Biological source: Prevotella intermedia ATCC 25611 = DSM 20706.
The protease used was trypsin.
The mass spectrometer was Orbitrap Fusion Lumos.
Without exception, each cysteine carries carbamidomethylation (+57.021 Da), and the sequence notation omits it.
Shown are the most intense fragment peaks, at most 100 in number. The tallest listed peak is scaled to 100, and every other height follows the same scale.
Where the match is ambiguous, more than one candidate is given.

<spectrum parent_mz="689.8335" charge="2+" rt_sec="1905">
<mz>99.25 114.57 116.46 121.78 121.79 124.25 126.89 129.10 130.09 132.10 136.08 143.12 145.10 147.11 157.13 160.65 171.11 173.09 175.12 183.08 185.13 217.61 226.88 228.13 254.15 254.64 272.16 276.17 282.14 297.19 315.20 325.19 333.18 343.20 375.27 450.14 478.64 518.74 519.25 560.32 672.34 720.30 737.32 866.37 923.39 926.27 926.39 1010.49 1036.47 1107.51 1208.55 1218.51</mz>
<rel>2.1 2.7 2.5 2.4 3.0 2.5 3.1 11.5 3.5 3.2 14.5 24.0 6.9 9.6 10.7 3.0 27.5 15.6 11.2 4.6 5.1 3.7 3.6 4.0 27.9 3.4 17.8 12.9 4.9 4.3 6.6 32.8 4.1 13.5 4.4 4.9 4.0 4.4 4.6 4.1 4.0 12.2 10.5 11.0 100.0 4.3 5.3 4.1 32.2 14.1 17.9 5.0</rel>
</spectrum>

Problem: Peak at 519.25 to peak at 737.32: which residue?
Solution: A gap of 218.07 fits tryptophan (W) with dioxidation, residue mass 218.07.

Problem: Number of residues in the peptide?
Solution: It has 12 residues.

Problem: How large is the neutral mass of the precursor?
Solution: Applying (m/z − 1.00728) × 2 yields 1377.652 Da.

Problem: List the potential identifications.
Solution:
1. AVTAIGEW(+31.99)NETR (90%)

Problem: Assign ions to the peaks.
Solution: y1 = 175.12, y2 = 276.17, y4 = 519.25, y5 = 737.32, y6 = 866.37, y7 = 923.39, y8 = 1036.47, y8++ = 518.74, y9 = 1107.51, y10 = 1208.55, b2 = 171.11, b3 = 272.16, b4 = 343.20, y5-NH3 = 720.30, b3-H2O = 254.15, b4-H2O = 325.19, a2 = 143.12, a4 = 315.20, int(TA-CO) = 145.10, int(AI-CO) = 157.13, int(TA) = 173.09, int(AI) = 185.13

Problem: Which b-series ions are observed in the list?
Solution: b2, b3 and b4.

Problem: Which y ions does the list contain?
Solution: y1, y2, y4, y5, y6, y7, y8, y9 and y10.

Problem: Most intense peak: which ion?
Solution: At m/z 923.39: y7, corresponding to the last 7 residues (GEWNETR), charge 1+.

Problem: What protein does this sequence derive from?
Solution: FprA family A-type flavoprotein (CTM58_06920, A0A2M8TV93), residues 347 to 358 (other genes whose proteins hold it: 11).